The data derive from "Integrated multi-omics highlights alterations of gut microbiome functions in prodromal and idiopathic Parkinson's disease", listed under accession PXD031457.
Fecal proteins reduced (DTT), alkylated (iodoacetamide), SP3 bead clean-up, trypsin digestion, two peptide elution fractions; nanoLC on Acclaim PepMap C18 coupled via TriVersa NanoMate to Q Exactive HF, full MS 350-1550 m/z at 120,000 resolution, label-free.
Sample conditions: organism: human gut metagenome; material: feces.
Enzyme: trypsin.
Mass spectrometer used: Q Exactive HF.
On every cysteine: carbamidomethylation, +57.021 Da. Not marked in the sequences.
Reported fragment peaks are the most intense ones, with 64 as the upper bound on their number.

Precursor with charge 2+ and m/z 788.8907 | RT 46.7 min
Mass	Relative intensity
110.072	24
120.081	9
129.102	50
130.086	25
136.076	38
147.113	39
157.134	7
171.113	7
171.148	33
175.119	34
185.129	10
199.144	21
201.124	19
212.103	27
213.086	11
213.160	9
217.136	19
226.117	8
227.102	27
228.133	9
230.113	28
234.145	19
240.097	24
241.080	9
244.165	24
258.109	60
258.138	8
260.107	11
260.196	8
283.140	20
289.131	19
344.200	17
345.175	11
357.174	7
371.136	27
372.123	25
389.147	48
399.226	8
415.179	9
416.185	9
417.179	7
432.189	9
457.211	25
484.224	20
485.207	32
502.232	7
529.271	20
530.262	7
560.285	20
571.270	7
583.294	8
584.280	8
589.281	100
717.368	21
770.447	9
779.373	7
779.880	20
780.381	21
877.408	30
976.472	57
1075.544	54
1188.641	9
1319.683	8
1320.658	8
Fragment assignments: 147.113 = y1, 234.145 = y2, 589.281 = y5, 717.368 = y6, 877.408 = y7, 976.472 = y8, 1075.544 = y9, 1188.641 = y10, 1319.683 = y11, 258.109 = b2, 389.147 = b3, 502.232 = b4, 129.102 = y1-H2O, 130.086 = y1-NH3, 345.175 = y3-H2O, 571.270 = y5-H2O, 529.271 = y9-H2O++, 240.097 = b2-H2O, 241.080 = b2-NH3, 371.136 = b3-H2O, 372.123 = b3-NH3, 484.224 = b4-H2O, 485.207 = b4-NH3, 583.294 = b5-H2O, 584.280 = b5-NH3, 230.113 = a2, 779.880 = parent-H2O++, 780.381 = parent-NH3++, 171.148 = int VV-CO, 199.144 = int VV, 213.160 = int IV, 227.102 = int PE, 260.107 = int VC, 289.131 = int CK, 344.200 = int MIV
Top hit: QEMIVVCKPEESK
Certainty: near certain
Elemental formula: C66H113N17O23S2; Monoisotopic mass: 1575.7637 Da; Error: +2.0 ppm; Intensity explained: 69%; Bonds covered: 9 of 12; Measured neutral mass: 1575.767 Da